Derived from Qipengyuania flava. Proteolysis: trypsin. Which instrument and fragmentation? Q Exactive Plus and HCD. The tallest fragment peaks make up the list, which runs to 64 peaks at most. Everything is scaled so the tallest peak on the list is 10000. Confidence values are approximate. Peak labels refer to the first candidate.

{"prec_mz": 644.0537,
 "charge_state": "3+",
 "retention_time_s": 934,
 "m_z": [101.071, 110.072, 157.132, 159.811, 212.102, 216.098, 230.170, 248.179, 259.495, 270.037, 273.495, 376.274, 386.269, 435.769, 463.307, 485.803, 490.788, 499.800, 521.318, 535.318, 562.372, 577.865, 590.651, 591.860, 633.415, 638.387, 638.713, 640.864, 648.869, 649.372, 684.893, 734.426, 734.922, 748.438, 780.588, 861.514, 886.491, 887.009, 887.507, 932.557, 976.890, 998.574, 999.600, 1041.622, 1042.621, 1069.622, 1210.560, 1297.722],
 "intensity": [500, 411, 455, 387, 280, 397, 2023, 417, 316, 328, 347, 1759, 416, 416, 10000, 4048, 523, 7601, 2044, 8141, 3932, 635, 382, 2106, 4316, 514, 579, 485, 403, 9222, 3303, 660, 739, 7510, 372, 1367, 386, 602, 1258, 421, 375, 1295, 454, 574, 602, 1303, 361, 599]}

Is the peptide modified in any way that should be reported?
Modified: yes (a TMT 6/10/11-plex tag on the N-terminus and a TMT 6/10/11-plex tag on K14).

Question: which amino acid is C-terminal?
The residue is lysine (K).

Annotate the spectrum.
mz,ion
101.071,imm. Q
216.098,internal QS
230.170,intact tag
376.274,y1
386.269,b1
435.769,b6^2
463.307,y2
490.788,b7-H2O^2
499.800,b7^2
535.318,b8^2
562.372,y3
591.860,b9^2
633.415,y4
640.864,b10-NH3^2
649.372,b10^2
684.893,b11^2
734.426,b12^2
734.922,b12^2+i
748.438,y5
861.514,y6
932.557,y7
1069.622,b8
1297.722,b10

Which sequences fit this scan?
- (+229.16)-RVIGQSQAIDAVSK(+229.16) (confidence 0.99)

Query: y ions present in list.
y1, y2, y3, y4, y5, y6 and y7.

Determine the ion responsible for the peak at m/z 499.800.
Ion b7^2 is the peak at m/z 499.800: the first 7 residues (RVIGQSQ), charge 2+.